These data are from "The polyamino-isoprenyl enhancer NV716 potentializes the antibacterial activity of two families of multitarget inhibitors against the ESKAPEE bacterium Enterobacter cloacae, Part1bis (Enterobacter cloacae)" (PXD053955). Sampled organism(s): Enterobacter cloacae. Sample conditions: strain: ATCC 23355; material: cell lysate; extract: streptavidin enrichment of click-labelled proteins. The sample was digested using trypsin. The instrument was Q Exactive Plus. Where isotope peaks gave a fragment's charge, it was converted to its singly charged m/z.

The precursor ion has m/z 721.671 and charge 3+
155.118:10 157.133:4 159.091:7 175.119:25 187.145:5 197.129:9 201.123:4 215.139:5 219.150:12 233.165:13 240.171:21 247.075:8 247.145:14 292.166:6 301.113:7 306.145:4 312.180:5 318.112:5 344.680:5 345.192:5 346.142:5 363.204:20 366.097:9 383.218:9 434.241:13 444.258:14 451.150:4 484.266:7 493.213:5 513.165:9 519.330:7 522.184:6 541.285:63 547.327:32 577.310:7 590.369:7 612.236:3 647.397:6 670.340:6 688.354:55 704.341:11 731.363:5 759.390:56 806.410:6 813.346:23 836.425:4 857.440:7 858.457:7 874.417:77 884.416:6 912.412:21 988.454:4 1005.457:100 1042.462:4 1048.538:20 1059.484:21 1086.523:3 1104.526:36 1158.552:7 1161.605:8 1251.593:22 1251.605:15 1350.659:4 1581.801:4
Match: KYAALC[Trioxidation]DVFVMDAFGTAHR (confidence 90%)
Modified residues: trioxidation on C6; Monoisotopic mass: 2161.9925 Da; Intensity explained: 77%; Bond coverage: 16 of 18; Protein: Phosphoglycerate kinase (pgk, A0A6S5JWX2); Position in protein: 128-146; Neutral mass: 2161.991 Da
Peaks accounted for:
* 175.12 = y1+
* 219.15 = internal VF-CO
* 247.08 = internal MD
* 247.15 = internal VF
* 292.17 = b2+
* 306.15 = internal YAA
* 312.18 = y2+
* 318.11 = internal MDA
* 344.68 = y6++
* 345.19 = b3-H2O+
* 346.14 = internal VMD
* 363.20 = b3+
* 366.10 = internal C[Trioxidation]DV
* 383.22 = y3+
* 434.24 = b4+
* 451.15 = internal ALC[Trioxidation]D
* 484.27 = y4+
* 493.21 = internal FVMD
* 513.17 = internal C[Trioxidation]DVF
* 519.33 = a5+
* 541.29 = y5+
* 547.33 = b5+
* 670.34 = y6-H2O+
* 688.35 = y6+
* 759.39 = y7+
* 813.35 = b7+
* 874.42 = y8+
* 884.42 = a8+
* 912.41 = b8+
* 1005.46 = y9+
* 1042.46 = b9-NH3+
* 1059.48 = b9+
* 1086.52 = y10-H2O+
* 1104.53 = y10+
* 1158.55 = b10+
* 1251.59 = y11+
* 1350.66 = y12+